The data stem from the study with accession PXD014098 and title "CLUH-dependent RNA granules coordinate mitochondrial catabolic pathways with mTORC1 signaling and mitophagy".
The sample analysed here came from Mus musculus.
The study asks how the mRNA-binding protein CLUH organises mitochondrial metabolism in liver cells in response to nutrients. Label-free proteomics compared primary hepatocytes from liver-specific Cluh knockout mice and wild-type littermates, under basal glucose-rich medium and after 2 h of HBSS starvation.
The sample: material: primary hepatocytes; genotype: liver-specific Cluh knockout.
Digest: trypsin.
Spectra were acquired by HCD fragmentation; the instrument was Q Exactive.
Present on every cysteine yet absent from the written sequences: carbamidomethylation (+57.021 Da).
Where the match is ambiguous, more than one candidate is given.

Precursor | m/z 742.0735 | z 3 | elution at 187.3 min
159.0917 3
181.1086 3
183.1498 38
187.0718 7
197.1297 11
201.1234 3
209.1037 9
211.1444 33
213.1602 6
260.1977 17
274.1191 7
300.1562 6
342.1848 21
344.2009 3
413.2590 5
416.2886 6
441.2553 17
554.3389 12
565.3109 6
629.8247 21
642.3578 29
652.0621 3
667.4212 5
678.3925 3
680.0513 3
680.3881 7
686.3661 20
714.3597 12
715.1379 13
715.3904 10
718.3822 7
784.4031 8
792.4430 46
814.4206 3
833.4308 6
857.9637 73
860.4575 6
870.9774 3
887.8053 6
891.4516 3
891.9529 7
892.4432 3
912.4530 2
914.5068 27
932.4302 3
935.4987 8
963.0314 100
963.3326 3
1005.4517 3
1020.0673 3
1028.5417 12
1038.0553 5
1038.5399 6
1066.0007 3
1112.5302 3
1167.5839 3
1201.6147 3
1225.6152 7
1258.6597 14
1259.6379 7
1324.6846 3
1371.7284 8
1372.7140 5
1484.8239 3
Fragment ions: 183.1498 = IP-CO internal | 187.0718 = b2+ | 211.1444 = IP internal | 213.1602 = VI internal | 260.1977 = y2+ | 300.1562 = b3+ | 342.1848 = PLM internal | 344.2009 = LMV internal | 416.2886 = y4+ | 441.2553 = PLMV internal | 554.3389 = PLMVI internal | 629.8247 = y11++ | 642.3578 = y17+++ | 667.4212 = PLMVII internal | 680.0513 = y18+++ | 680.3881 = y18+++ M+1 | 686.3661 = y12++ | 792.4430 = y14++ | 857.9637 = y15++ | 914.5068 = y16++ | 963.0314 = y17++ | 1201.6147 = y10+ | 1371.7284 = y12+ | 1484.8239 = y13+
Sequence: ADIPLMVIIGEQERNEGVIK (0.99)
Modifications: none
Chemical formula: C97H166N26O31S
Calculated monoisotopic mass: 2223.1933 Da
Matched intensity: 69%
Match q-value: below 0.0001
Source protein: Histidine--tRNA ligase, mitochondrial (Hars2, Q99KK9)
Taxon: Mus musculus
Order taken from the database: A1-D2, E11-E16, G17-V18, I19-K20